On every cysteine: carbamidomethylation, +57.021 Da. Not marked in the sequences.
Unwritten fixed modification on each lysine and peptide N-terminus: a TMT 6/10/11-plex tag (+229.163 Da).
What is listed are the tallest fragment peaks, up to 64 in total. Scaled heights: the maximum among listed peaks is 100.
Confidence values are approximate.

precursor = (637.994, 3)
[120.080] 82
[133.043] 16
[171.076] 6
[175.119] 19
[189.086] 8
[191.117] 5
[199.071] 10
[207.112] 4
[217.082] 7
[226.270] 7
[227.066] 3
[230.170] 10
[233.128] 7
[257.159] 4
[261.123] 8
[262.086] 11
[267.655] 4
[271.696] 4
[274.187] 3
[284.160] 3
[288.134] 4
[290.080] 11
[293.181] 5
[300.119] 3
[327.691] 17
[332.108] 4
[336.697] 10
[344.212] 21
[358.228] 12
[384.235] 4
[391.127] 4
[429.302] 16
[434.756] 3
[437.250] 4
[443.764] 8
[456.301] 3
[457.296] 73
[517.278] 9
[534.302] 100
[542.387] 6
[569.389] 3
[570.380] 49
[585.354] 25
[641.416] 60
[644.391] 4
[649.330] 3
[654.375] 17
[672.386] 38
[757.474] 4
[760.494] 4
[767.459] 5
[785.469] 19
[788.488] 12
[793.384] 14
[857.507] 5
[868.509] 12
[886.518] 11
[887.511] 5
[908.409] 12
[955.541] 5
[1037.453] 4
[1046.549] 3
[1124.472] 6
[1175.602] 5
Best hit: NLIAFSEDGSDPYVR (confidence 0.99)
PTMs: only the fixed ones | Chemical formula: C82[13C]4H131N20[15N]O28 | Theoretical neutral mass: 1910.9577 Da | Share of listed intensity explained: 65% | Cleavages seen: 13 of 14 | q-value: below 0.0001 | Neutral mass: 1910.960 Da
Peaks accounted for:
[120.080] 82 (immonium F)
[133.043] 16 (n/a)
[171.076] 6 (n/a)
[175.119] 19 (y1)
[189.086] 8 (int. SE-CO)
[191.117] 5 (n/a)
[199.071] 10 (int. SE-H2O)
[207.112] 4 (n/a)
[217.082] 7 (int. SE)
[226.270] 7 (n/a)
[227.066] 3 (n/a)
[230.170] 10 (intact tag)
[233.128] 7 (int. PY-CO)
[257.159] 4 (y2-NH3)
[261.123] 8 (int. PY)
[262.086] 11 (n/a)
[267.655] 4 (y4++)
[271.696] 4 (n/a)
[274.187] 3 (y2)
[284.160] 3 (n/a)
[288.134] 4 (n/a)
[290.080] 11 (n/a)
[293.181] 5 (n/a)
[300.119] 3 (int. SDP)
[327.691] 17 (n/a)
[332.108] 4 (int. SED)
[336.697] 10 (n/a)
[344.212] 21 (b1)
[358.228] 12 (n/a)
[384.235] 4 (n/a)
[391.127] 4 (n/a)
[429.302] 16 (a2)
[434.756] 3 (n/a)
[437.250] 4 (y3)
[443.764] 8 (n/a)
[456.301] 3 (n/a)
[457.296] 73 (b2)
[517.278] 9 (y4-NH3)
[534.302] 100 (y4)
[542.387] 6 (a3)
[569.389] 3 (n/a)
[570.380] 49 (b3)
[585.354] 25 (n/a)
[641.416] 60 (b4)
[644.391] 4 (n/a)
[649.330] 3 (y5)
[654.375] 17 (n/a)
[672.386] 38 (n/a)
[757.474] 4 (n/a)
[760.494] 4 (a5)
[767.459] 5 (n/a)
[785.469] 19 (n/a)
[788.488] 12 (b5)
[793.384] 14 (y7)
[857.507] 5 (b6-H2O)
[868.509] 12 (n/a)
[886.518] 11 (n/a)
[887.511] 5 (n/a)
[908.409] 12 (y8)
[955.541] 5 (n/a)
[1037.453] 4 (y9)
[1046.549] 3 (n/a)
[1124.472] 6 (n/a)
[1175.602] 5 (n/a)

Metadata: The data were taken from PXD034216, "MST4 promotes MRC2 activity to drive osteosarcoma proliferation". This one is from Homo sapiens. Conditions of this sample: strain: SaOS-2; material: osteosarcoma cells; tmt mix: MST4 overexpression and empty vector control, three replicates each. Protein digestion was performed with trypsin. Run on Orbitrap Fusion, fragmented with HCD.